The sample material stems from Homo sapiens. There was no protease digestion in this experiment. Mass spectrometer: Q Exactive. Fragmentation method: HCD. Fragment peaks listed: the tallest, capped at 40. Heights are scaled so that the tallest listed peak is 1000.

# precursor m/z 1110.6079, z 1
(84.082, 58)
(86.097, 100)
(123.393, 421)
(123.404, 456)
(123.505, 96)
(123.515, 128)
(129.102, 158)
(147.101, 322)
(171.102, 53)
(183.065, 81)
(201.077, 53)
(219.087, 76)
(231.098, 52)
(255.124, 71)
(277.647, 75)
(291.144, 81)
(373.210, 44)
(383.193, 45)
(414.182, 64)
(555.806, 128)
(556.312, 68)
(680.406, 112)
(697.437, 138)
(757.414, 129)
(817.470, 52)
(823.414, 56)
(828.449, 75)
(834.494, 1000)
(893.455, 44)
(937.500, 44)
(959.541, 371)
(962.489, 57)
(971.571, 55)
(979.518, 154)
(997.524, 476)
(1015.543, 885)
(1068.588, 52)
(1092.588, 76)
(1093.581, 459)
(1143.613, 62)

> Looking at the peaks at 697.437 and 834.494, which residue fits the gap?
With a residue mass of 137.059, histidine (H) matches the gap of 137.057.

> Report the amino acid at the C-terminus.
Residue: leucine or isoleucine (L/I).

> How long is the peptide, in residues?
Residue count: 9.

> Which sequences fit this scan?
#1 FEHPNVVRL: 0.99

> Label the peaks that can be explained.
86.097 -> imm(L/I) | 414.182 -> b3 | 680.406 -> y6-NH3 | 697.437 -> y6 | 817.470 -> y7-NH3 | 823.414 -> b7 | 834.494 -> y7 | 962.489 -> b8-NH3 | 979.518 -> b8 | 1092.588 -> parent-H2O | 1093.581 -> parent-NH3

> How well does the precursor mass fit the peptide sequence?
Taking 1110.6055 as the calculated m/z, the error equals +2.2 ppm.